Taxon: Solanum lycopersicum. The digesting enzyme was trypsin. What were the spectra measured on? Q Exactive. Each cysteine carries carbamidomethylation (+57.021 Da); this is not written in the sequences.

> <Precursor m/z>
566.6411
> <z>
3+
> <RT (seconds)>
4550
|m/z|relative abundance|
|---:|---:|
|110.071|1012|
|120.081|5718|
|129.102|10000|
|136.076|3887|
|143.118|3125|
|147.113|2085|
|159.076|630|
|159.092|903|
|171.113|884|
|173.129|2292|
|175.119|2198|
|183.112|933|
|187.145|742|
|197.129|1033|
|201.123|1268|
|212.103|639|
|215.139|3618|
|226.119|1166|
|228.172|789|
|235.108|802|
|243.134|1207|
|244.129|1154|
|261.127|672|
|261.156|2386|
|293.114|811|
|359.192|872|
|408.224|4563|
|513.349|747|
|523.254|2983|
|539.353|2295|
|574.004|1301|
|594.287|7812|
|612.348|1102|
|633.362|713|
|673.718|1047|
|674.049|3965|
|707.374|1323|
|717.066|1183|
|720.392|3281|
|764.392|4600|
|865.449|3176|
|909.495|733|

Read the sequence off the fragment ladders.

The precursor ion (m/z 566.6411, charge 3+) has a neutral mass of 1696.901 Da.

y ladder, starting at 19.018 for water plus a proton, read from the C-terminus:
y1 147.113: +128.095 = K
y2 261.156: +114.043 = N
y3 408.224: +147.068 = F
y4 523.254: +115.030 = D
y5 594.287: +71.033 = A
y6 707.374: +113.087 = L/I
y7 764.392: +57.018 = G
y8 865.449: +101.057 = T
Intact peptide (MH+) less the final y ion: 832.46 = a stretch that the mass alone does not identify

The b series is read from the N-terminus and starts from a proton (1.007):
b2 228.172: +227.165 = possibly K + V
b? 633.362: +405.190 = a stretch that the mass alone does not identify
b? 720.392: +87.030 = S

Joining the ladders at b 720.392 and y 865.449: 113.08 = L/I

Reading, N- to C-terminus: <gap 227.165><gap 405.190>SLTGLADFNK (unresolved stretches are given as masses). Each L may be isoleucine.

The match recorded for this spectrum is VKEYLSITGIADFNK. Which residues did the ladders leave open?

- VK: calculated 227.163, observed 227.165
- EYL: calculated 405.190, observed 405.190
Total: 1696.904 Da calculated, 1696.901 Da from the precursor.

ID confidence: 99%
Fragment matches:
immonium F: 120.081
y1-H2O: 129.102
immonium Y: 136.076
GI-CO internal: 143.118
y1: 147.113
TG internal: 159.076
GI internal: 171.113
LS-CO internal: 173.129
LS-H2O internal: 183.112
IT-CO internal: 187.145
IT-H2O internal: 197.129
LS internal: 201.123
IT internal: 215.139
b2: 228.172
y2-NH3: 244.129
y2: 261.156
EY internal: 293.114
SITG internal: 359.192
y3: 408.224
y4: 523.254
y5: 594.287
b5: 633.362
y6: 707.374
b6: 720.392
y7: 764.392
y8: 865.449